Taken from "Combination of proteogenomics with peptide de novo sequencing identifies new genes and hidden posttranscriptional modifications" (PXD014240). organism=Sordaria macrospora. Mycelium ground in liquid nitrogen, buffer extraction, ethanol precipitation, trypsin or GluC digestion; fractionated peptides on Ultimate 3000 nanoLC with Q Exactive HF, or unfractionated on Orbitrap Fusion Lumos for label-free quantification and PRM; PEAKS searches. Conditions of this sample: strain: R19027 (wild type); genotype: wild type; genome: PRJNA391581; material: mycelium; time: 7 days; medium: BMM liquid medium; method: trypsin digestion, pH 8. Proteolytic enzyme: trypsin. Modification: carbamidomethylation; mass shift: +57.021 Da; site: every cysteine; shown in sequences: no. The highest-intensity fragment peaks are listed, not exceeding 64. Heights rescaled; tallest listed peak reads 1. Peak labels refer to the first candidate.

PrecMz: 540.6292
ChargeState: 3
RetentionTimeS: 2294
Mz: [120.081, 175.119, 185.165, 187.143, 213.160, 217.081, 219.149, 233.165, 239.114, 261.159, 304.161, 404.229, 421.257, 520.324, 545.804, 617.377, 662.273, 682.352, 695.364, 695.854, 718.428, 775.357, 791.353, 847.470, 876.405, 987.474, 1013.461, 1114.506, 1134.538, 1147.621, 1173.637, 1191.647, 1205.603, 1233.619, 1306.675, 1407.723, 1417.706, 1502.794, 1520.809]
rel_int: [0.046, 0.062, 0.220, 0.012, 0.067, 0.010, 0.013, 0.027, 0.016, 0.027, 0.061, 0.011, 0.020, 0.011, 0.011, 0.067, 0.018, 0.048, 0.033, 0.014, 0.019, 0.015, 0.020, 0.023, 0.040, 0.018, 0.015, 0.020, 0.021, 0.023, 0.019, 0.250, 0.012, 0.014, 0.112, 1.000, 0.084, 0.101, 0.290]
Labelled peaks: y1 = 175.119, y3 = 421.257, y4 = 520.324, y5 = 617.377, y6 = 718.428, y7 = 847.470, y9 2+ = 545.804, y10 = 1191.647, y11 = 1306.675, y12 = 1407.723, y13 = 1520.809, b2 = 213.160, y3-NH3 = 404.229, y10-H2O = 1173.637, y12-H2O 2+ = 695.364, y12-NH3 2+ = 695.854, y13-H2O = 1502.794, a2 = 185.165, TD internal = 217.081, immonium F = 120.081
Candidates, best first:
1. VLTDTSRETPVFVR [very strong, 99%]
Formula: C71H118N20O23 | Theoretical neutral mass: 1618.8679 Da | Precursor mass error: -1.3 ppm | Intensity explained: 83% | Species: Sordaria macrospora | Residues whose order the peaks leave open: S6-R7, F12-V13